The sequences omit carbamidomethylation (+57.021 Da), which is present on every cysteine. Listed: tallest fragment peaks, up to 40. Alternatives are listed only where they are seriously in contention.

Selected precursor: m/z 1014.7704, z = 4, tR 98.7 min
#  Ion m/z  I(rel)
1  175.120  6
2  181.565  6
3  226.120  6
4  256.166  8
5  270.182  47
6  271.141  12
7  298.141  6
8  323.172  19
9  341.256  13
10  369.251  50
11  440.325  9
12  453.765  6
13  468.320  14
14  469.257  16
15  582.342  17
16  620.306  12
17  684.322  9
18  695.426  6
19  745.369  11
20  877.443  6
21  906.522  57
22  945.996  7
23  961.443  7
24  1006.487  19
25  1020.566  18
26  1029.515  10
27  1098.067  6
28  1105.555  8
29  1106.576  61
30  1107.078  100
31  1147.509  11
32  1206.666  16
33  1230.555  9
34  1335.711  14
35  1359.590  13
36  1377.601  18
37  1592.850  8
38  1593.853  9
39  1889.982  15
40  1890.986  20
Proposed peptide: GVLVVPGSWFK[Acetyl]SEGETEPPQPAESK[Acetyl]EVSNPNIIFFR 35% / something else 65%
Neutral mass: 4055.052 Da
Ions assigned: [(175.120, "y(1) +R"), (469.257, "y(3) +FF"), (582.342, "y(4) +I"), (695.426, "y(5) +I"), (906.522, "y(7) +PN"), (453.765, "y(7)²⁺"), (1020.566, "y(8) +N"), (1206.666, "y(10) +VS"), (1335.711, "y(11) +E"), (1592.850, "y(13) +SK[Acetyl]"), (1889.982, "y(16) +PAE"), (1106.576, "y(19)²⁺ +PPQ"), (270.182, "b(3) +GVL"), (369.251, "b(4) +V"), (468.320, "b(5) +V"), (1098.067, "y(19)-NH3²⁺"), (341.256, "a(4)"), (440.325, "a(5)"), (226.120, "internal-PQ"), (298.141, "internal-PAE"), (323.172, "internal-PPQ"), (620.306, "internal-PPQPAE"), (684.322, "internal-PAESK[Acetyl]E"), (745.369, "internal-PGSWFK[Acetyl]"), (1107.078, "y(19)²⁺ isotope"), (1593.853, "y(13) isotope"), (1890.986, "y(16) isotope")]

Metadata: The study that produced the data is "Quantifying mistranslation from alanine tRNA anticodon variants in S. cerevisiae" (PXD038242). Source species: Saccharomyces cerevisiae. Conditions of this sample: material: cells; medium: medium lacking leucine and uracil. Enzymatic digestion was performed using trypsin. Instrument = Orbitrap Eclipse; fragmentation = HCD.